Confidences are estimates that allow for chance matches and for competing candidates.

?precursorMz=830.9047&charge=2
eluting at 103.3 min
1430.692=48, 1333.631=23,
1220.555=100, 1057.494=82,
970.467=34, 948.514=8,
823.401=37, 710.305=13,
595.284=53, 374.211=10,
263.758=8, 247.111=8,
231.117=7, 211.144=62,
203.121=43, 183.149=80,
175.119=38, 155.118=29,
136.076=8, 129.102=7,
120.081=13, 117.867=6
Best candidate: VMPLYSFLDYAADR
Estimated probability: 99%
Chemical formula: C77H113N17O22S
Monoisotopic mass: 1659.7967 Da
Precursor error: -1.1 ppm
Backbone bonds with an ion: 9 of 13
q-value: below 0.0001
From protein: Geranylgeranyl diphosphate synthase (GGPS, A0A3Q7IT51)
Protein positions: 313-326
Taxon: Solanum lycopersicum
Measured neutral mass: 1659.795 Da
Annotation:
mz,ion
120.081,imm F
136.076,imm Y
175.119,y1
183.149,int(PL-CO)
203.121,a2
211.144,int(PL)
231.117,b2
595.284,y5
710.305,y6
823.401,y7
970.467,y8
1057.494,y9
1220.555,y10
1333.631,y11
1430.692,y12

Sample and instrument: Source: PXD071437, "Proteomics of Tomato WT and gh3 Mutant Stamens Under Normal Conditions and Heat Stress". Derived from Solanum lycopersicum. Conditions of this sample: strain: Micro-Tom; material: stamens from 10 mm floral buds. Protease for the digest: trypsin. Instrument: Q Exactive.